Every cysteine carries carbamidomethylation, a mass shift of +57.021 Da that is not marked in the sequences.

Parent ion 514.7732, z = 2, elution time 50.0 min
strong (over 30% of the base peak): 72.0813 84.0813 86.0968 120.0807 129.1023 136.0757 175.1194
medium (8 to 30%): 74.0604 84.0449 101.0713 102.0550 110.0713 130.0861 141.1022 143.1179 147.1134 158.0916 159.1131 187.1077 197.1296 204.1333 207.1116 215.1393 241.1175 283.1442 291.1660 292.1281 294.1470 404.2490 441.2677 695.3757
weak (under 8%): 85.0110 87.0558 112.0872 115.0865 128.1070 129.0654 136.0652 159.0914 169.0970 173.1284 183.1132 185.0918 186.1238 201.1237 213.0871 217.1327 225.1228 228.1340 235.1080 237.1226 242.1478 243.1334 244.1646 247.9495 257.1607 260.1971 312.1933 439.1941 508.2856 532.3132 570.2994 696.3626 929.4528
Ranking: {"VSFYQLSGK": "very strong, 99%"}
Modified residues: none | Matched intensity: 65% | Bond coverage: 7 of 8 | From protein: Intraflagellar transport protein 122 homolog (IFT122, Q9HBG6) | Position in protein: 263-271 | Stretches of unproven order: V1-S2
What each peak is: immonium V 72.0813 | immonium Q-NH3 84.0449 | immonium K-NH3 84.0813 | immonium L/I 86.0968 | immonium Q 101.0713 | immonium F 120.0807 | y1-H2O 129.1023 | y1-NH3 130.0861 | immonium Y 136.0757 | y1 147.1134 | a2 159.1131 | b2-H2O 169.0970 | int. LS-CO 173.1284 | int. LS-H2O 183.1132 | y2-H2O 186.1238 | b2 187.1077 | int. LS 201.1237 | y2 204.1333 | int. SF-CO 207.1116 | int. SF 235.1080 | int. QL 242.1478 | y3 291.1660 | int. YQ 292.1281 | y4 404.2490 | int. FYQ 439.1941 | y5 532.3132 | y6 695.3757

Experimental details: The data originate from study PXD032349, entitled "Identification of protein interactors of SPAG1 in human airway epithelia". Sample: Homo sapiens. Cleaved with trypsin. The spectra come from Q Exactive HF, and fragmentation was by HCD.